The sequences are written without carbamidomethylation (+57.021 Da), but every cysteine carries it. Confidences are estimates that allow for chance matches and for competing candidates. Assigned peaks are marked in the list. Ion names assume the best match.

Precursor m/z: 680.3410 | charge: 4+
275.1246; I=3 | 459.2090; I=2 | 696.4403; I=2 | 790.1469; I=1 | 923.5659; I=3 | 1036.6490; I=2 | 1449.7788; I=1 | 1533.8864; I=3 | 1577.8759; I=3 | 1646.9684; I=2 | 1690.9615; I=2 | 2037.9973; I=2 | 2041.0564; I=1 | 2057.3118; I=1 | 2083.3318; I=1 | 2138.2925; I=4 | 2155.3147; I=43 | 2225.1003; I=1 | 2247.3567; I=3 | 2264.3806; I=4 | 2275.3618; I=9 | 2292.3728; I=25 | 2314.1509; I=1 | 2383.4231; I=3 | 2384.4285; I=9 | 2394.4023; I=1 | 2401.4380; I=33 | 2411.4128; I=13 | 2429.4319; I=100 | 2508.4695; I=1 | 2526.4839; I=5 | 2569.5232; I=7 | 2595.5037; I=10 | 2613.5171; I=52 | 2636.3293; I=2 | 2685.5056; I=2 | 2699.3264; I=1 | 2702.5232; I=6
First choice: unidentified
Precursor neutral mass: 2717.335 Da

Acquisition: The analysed material came from Homo sapiens. The study maps phosphorylation sites on recombinant human Sgk3 kinase purified from two expression hosts, insect Sf9 cells and human HEK 293T cells, to check stimulation loop, turn motif and hydrophobic motif phosphorylation. Each purified protein was digested with GluC and analysed by LC-MS/MS. The protease here was Glu-C. Data were collected on Q Exactive. Multiply charged fragments may be listed at their singly charged m/z, since the data were charge-deconvoluted.